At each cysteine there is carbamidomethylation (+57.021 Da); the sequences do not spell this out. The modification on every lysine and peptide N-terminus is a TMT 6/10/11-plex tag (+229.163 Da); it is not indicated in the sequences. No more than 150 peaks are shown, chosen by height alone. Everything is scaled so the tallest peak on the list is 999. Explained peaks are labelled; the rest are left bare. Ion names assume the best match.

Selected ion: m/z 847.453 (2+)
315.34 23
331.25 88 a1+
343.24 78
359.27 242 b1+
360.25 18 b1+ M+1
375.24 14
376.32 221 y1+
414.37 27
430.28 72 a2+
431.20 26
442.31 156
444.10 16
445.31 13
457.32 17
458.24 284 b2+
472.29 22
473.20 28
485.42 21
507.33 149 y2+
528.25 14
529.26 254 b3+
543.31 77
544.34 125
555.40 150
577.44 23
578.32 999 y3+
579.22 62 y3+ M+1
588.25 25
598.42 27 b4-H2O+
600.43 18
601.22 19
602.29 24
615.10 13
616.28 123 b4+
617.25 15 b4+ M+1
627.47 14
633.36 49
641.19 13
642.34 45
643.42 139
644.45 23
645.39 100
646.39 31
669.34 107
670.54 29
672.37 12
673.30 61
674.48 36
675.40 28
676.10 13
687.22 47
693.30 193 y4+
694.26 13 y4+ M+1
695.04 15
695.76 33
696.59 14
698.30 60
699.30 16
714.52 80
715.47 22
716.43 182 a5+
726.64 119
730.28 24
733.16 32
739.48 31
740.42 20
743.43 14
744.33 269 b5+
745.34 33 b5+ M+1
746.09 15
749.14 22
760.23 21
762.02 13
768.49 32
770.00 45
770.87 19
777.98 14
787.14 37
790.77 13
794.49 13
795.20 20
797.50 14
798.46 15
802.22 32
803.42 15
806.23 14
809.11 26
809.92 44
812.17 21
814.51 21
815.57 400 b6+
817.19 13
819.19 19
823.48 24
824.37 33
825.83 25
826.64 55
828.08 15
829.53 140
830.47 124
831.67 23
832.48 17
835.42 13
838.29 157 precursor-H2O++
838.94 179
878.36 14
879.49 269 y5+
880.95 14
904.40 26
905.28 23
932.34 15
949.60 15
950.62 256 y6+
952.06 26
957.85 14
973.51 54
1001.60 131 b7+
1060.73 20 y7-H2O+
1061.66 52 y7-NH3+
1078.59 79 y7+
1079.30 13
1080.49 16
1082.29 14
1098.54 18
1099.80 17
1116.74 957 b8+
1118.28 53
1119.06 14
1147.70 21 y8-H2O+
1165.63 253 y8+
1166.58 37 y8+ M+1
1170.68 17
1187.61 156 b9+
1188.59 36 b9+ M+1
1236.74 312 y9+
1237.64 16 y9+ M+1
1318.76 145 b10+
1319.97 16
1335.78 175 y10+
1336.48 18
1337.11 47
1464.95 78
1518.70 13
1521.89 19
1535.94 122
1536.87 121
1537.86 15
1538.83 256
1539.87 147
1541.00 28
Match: EVASQAWDAMK
Confidence: high, 99%
Mods: only the fixed ones
Formula: C69[13C]8H122N16[15N]2O22S
Calculated monoisotopic mass: 1692.8911 Da
Protein: Formimidoyltransferase-cyclodeaminase (PAPYR_10839, A0ABQ8U6W1)
Protein positions: 448-458
Species: Paratrimastix pyriformis
Order taken from the database: none

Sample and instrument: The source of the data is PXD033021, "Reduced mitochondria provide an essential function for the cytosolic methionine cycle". Source organism: Paratrimastix pyriformis. The sample: material: cells; tmt channels: differential centrifugation subcellular fractions (LOPIT). The protein sample was treated with trypsin for digestion. The mass spectrometer used was Orbitrap Fusion, with CID as the fragmentation method. Expect fragment mass errors of up to 0.5 m/z.